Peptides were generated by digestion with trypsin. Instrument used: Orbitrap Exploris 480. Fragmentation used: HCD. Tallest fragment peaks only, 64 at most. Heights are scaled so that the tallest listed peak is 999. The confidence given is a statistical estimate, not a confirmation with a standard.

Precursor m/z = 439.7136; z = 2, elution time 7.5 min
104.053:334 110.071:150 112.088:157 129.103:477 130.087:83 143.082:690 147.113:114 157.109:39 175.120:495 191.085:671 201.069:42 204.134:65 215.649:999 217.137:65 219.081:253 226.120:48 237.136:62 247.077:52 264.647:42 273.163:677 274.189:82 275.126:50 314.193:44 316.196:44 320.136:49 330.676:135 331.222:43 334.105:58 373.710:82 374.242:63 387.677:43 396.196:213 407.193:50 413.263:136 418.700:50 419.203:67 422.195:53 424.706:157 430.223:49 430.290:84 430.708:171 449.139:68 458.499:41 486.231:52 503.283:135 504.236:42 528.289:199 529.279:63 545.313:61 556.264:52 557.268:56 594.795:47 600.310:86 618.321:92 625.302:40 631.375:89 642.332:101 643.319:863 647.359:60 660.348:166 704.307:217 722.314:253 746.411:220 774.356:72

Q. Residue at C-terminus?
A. Arginine, R.

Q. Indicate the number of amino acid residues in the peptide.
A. It has 7 residues.

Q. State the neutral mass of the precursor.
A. It is 877.413 Da, since (m/z − 1.00728) × 2 gives that value.

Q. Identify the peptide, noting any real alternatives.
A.
1) SMDDVRR (prob. 0.99)

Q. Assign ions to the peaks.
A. 643.319 y5-NH3, 273.163 y4²⁺, 191.085 a2, 175.120 y1, 104.053 Imm-M, 219.081 b2, 704.307 b6, 396.196 y6²⁺, 528.289 y4-NH3, 430.708 precursor-H2O²⁺, 660.348 y5, 112.088 Imm-R-NH3, 413.263 y3-NH3, 330.676 y5²⁺, 642.332 y5-H2O, 430.290 y3, 774.356 y6-NH3, 449.139 b4, 545.313 y4, 334.105 b3, 247.077 MD internal, 486.231 DDVR internal, 314.193 y2-NH3, 331.222 y2, 264.647 y4-NH3²⁺, 201.069 b2-H2O, 157.109 y1-H2O

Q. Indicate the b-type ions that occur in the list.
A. b2, b3, b4 and b6.

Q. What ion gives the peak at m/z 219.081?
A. m/z 219.081 is labelled b2, which refers to the first 2 residues (SM), charge 1+.

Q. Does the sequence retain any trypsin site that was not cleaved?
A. 1, C-terminal to R6.

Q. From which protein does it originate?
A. Carbamoyl phosphate synthase large chain (carB, Q72FQ1, Nitratidesulfovibrio vulgaris), residues 151 to 157.